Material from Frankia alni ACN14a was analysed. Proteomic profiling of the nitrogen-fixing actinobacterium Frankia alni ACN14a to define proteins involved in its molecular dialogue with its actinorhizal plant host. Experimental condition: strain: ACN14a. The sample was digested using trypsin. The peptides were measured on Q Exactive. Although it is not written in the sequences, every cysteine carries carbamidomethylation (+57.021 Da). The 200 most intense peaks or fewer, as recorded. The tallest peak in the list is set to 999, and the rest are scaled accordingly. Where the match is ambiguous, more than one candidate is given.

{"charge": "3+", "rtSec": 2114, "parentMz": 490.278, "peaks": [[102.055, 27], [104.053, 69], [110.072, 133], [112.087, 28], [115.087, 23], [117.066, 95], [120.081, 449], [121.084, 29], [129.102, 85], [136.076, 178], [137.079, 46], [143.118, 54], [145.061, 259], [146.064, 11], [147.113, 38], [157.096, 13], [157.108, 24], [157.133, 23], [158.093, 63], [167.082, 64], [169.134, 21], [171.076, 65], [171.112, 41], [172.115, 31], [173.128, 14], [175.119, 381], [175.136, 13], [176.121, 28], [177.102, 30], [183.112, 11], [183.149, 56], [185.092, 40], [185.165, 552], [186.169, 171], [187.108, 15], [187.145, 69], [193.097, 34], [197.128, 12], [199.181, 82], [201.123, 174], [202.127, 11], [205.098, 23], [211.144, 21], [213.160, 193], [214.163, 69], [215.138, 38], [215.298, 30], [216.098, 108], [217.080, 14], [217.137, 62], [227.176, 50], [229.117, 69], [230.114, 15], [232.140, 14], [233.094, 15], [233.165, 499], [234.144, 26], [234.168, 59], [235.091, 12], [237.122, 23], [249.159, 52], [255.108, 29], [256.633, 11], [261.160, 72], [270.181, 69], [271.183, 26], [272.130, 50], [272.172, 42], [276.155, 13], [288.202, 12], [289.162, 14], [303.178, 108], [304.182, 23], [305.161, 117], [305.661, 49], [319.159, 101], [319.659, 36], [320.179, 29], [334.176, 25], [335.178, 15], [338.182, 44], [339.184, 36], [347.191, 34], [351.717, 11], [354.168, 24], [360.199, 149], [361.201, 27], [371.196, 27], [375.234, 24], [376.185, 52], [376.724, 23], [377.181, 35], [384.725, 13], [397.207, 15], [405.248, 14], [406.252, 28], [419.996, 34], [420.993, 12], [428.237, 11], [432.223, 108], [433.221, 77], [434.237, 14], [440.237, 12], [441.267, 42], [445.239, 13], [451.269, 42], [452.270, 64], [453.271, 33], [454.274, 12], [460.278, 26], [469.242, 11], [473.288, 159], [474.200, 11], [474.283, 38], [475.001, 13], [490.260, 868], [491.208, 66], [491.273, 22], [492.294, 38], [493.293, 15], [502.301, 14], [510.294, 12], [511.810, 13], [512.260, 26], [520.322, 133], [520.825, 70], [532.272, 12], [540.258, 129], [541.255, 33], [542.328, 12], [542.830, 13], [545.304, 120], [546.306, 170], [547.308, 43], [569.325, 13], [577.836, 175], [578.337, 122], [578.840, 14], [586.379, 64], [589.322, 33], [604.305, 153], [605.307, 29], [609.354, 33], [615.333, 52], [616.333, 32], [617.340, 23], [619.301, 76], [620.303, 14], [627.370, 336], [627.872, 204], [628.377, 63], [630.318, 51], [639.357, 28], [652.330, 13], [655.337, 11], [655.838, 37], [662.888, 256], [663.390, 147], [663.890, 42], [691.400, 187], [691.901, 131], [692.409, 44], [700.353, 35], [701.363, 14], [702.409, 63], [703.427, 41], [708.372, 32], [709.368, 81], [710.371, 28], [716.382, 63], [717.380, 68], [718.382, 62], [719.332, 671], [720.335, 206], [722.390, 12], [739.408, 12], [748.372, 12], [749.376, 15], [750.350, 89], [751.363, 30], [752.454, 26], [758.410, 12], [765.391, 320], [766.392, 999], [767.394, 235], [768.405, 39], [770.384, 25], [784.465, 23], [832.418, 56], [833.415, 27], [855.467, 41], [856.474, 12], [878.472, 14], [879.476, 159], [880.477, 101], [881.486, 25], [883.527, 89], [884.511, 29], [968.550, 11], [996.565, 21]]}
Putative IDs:
1) SGAVDRPSLLLANR 99%
Modified residues: none
Molecular formula: C62H109N21O20
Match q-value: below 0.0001
Protein match: Carboxyltransferase domain-containing protein (FRAAL4908, Q0RG40)
Protein positions: 17-30
Species: Frankia alni
Annotation:
175.12,y1
627.37,y11(2+)
145.06,b2
662.89,y12(2+)
627.87,y11(2+) M+1
691.40,y13(2+)
577.84,y10(2+)
473.29,y4
360.20,y3
663.39,y12(2+) M+1
520.32,y9(2+)
691.90,y13(2+) M+1
578.34,y10(2+) M+1
216.10,b3
117.07,a2
520.83,y9(2+) M+1
158.09,y1-NH3
628.38,y11(2+) M+2
663.89,y12(2+) M+2
377.18,b8-NH3(2+)
112.09,imm(R-NH3)
176.12,y1 M+1
361.20,y3 M+1
770.38,b8
157.11,y1-H2O
289.16,y2
578.84,y10(2+) M+2
511.81,y9-NH3(2+)
569.33,y10-NH3(2+)
454.27,RPSL internal
146.06,b2 M+1
Looks chimeric with: VLGYIEAGR/2 at m/z 489.27, with b2 213.16, y2 232.14, b3 270.18, y3 303.18, y4 432.22, y5 545.30, y6 708.37, y7 765.39, y8 878.47